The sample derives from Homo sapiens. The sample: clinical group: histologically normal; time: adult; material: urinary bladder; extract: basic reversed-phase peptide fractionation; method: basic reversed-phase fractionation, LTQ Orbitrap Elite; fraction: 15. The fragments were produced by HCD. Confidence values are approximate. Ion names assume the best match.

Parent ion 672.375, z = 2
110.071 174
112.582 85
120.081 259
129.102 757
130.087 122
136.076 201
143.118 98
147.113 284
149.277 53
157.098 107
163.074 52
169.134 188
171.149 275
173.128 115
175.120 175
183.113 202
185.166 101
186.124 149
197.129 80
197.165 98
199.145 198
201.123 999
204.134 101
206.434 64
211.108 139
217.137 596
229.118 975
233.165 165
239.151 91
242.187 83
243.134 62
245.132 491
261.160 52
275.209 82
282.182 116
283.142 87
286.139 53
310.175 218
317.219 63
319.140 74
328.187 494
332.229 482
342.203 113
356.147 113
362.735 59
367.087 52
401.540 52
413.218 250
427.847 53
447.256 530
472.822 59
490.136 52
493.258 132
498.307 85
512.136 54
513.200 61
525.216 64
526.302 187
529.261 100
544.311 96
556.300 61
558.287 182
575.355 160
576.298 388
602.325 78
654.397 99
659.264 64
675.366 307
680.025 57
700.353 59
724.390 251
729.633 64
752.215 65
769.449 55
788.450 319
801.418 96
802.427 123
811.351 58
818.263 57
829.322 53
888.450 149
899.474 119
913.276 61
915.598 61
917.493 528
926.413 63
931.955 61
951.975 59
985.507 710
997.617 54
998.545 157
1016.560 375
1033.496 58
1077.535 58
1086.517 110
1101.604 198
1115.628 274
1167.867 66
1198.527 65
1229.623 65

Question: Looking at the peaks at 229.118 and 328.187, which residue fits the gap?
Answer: The two peaks differ by 99.069; this matches valine (V), residue mass 99.068.

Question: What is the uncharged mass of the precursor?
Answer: 1342.735 Da, obtained as 2 × (m/z − 1.00728).

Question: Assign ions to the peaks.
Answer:
  147.113 y1
  275.209 y2
  332.229 y3
  447.256 y4
  576.298 y5
  675.366 y6
  788.450 y7
  917.493 y8
  1016.560 y9
  1115.628 y10
  229.118 b2
  328.187 b3
  556.300 b5
  129.102 y1-H2O
  130.087 y1-NH3
  558.287 y5-H2O
  998.545 y9-H2O
  211.108 b2-H2O
  310.175 b3-H2O
  201.123 a2
  171.149 internal VV-CO
  186.124 internal GK
  199.145 internal VV
  243.134 internal EL
  342.203 internal VEL

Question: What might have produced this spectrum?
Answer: EVVVELVEN[Deamidated]GKK (confidence 99%)

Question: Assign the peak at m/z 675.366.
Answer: The annotation at m/z 675.366 is y6, which stands for the last 6 residues (VENGKK), charge 1+.